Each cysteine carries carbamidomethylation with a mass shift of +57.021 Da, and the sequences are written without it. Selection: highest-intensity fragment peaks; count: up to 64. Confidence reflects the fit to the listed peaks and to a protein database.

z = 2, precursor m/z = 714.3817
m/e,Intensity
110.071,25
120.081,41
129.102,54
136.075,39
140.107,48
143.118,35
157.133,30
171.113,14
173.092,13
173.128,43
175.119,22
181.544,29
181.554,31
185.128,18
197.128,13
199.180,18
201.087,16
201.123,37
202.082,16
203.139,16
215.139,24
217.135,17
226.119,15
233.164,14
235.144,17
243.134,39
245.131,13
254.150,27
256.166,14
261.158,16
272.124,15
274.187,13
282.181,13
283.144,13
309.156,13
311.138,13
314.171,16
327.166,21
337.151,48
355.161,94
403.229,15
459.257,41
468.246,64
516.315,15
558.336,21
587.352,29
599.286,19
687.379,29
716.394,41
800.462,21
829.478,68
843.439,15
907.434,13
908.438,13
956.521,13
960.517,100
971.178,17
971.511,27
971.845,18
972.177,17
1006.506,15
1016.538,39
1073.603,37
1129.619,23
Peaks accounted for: 960.517 y8, 355.161 b4, 829.478 y7, 468.246 b5, 337.151 b4-H2O, 716.394 y6, 1073.603 y9, 587.352 y5, 327.166 a4, 599.286 b6, 314.171 internal LEA, 516.315 y4, 403.229 y3, 274.187 y2
Proposed sequence: GN[Ammonia-loss]SIIMLEALERV, 70%
Observed mass: 1426.749 Da

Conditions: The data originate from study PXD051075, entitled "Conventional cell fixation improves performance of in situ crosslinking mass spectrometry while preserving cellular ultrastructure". Organisms in this study: Escherichia coli and Homo sapiens. Conditions of this sample: strain: A549; material: cells; treatment: no fixation; dose: 1 mM labeling reagent; time: 30 min labeling; medium: Ham's F-12K with 10% FBS. Digested with trypsin. The spectra come from Orbitrap Eclipse, and fragmentation was by HCD.